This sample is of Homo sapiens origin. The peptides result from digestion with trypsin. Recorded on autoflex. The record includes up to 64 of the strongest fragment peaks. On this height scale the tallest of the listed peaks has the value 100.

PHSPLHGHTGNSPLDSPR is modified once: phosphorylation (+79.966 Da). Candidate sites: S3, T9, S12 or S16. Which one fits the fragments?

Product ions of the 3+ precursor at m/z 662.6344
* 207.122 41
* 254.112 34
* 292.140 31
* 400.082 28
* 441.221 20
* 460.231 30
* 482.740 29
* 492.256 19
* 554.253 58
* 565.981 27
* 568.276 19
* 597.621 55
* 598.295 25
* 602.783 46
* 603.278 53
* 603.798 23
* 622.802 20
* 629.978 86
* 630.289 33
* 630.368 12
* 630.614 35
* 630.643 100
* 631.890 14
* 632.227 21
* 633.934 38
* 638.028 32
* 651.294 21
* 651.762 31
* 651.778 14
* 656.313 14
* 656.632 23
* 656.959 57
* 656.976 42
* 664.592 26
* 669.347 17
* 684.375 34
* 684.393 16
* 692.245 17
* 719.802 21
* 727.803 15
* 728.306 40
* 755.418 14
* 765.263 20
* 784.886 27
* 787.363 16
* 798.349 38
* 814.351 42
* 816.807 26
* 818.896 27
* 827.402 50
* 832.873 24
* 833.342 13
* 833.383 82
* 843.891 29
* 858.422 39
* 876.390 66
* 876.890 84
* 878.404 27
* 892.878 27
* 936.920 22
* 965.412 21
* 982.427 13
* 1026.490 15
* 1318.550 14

A modification at S12 accounts for b9^2 at 482.740, b11^2 at 568.276 and y8 at 965.412, whereas one at T9 does not. Placement on S12 fits b12^2 at 651.778, y6 at 684.375 and b15^2 at 814.351; placement on S16 does not. The site that agrees with b9^2 at 482.740, y15^2 at 832.873 and y8 at 965.412 is S12 and not S3. Result: site S12, PHSPLHGHTGNS[+79.9663]PLDSPR.

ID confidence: 98%
Marked peaks: 207.122 -> a2, 482.740 -> b9^2, 568.276 -> b11^2, 602.783 -> b12-H3PO4^2, 629.978 -> p-H3PO4^3, 630.289 -> y17^3, 651.778 -> b12^2, 656.632 -> p-H2O^3, 656.959 -> p-NH3^3, 669.347 -> b6, 684.375 -> y6, 727.803 -> y13^2, 814.351 -> b15^2, 827.402 -> y16-H3PO4^2, 832.873 -> y15^2, 833.342 -> y7-H2O, 876.390 -> y16^2, 876.890 -> y16^2 isotope, 965.412 -> y8